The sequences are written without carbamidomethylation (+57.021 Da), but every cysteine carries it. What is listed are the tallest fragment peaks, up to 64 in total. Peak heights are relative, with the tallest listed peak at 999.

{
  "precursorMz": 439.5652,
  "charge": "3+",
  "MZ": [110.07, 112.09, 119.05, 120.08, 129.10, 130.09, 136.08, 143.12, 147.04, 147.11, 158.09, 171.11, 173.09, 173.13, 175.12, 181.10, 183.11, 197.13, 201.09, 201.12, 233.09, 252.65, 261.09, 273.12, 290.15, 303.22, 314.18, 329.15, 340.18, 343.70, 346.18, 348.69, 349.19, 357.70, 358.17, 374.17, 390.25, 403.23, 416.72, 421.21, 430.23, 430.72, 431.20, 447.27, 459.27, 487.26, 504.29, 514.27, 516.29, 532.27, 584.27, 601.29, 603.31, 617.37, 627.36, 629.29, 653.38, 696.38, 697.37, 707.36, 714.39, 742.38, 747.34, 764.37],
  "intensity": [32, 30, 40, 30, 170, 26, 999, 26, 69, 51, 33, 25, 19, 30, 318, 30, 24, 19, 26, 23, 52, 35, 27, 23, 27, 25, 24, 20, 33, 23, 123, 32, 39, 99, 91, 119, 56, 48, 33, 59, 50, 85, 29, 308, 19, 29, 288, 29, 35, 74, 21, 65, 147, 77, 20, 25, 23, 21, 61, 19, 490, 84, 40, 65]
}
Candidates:
#1 NTKQEIAEIN[Deamidated]R, probability 0.99
Modifications: deamidation on N10; Molecular formula: C54H93N17O21; Calculated mass: 1315.6732 Da; Cleavages seen: 7 of 10; Precursor neutral mass: 1315.674 Da
Fragment annotation:
m/z 175.12: y1
m/z 290.15: y2
m/z 403.23: y3
m/z 532.27: y4
m/z 603.31: y5
m/z 487.26: y8(2+)
m/z 601.29: b5
m/z 714.39: b6
m/z 357.70: b6(2+)
m/z 514.27: b9(2+)
m/z 158.09: y1-NH3
m/z 273.12: y2-NH3
m/z 584.27: b5-NH3
m/z 696.38: b6-H2O
m/z 348.69: b6-H2O(2+)
m/z 112.09: Imm-R-NH3

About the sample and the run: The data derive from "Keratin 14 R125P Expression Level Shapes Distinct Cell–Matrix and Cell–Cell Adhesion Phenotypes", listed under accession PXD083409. The material is from Homo sapiens. Experimental condition: material: integrin adhesion complexes from keratinocytes; time: 72 h culture; extract: DTBP-crosslinked integrin adhesion complex isolation, in-gel trypsin digestion. Digested with trypsin. Acquisition was done on Q Exactive HF.